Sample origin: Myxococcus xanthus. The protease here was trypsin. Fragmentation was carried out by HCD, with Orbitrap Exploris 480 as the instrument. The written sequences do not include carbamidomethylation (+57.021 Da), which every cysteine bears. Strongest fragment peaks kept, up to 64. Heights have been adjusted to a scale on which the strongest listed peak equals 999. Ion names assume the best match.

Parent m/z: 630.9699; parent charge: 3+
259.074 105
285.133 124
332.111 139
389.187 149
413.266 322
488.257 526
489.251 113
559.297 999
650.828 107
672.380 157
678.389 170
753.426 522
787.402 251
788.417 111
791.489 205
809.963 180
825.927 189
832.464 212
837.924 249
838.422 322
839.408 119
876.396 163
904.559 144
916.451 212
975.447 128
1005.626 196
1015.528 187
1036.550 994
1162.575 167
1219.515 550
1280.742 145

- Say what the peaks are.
  285.133 [FH internal] | 332.111 [b3] | 488.257 [y4] | 559.297 [y5] | 672.380 [y6] | 787.402 [y7] | 837.924 [y14++] | 838.422 [y14++ 13C] | 876.396 [b7] | 916.451 [y8] | 975.447 [b8] | 1015.528 [y9] | 1162.575 [y10] | 1219.515 [b10]

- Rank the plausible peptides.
  SEDLFHFVEDIANQAR
Probability: 0.99
Next best: none

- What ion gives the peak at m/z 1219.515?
  The identity of the m/z 1219.515 peak is b10: the first 10 residues (SEDLFHFVED), charge 1+.

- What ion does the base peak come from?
  m/z 559.297 is assigned as y5, that is, the last 5 residues (ANQAR), charge 1+.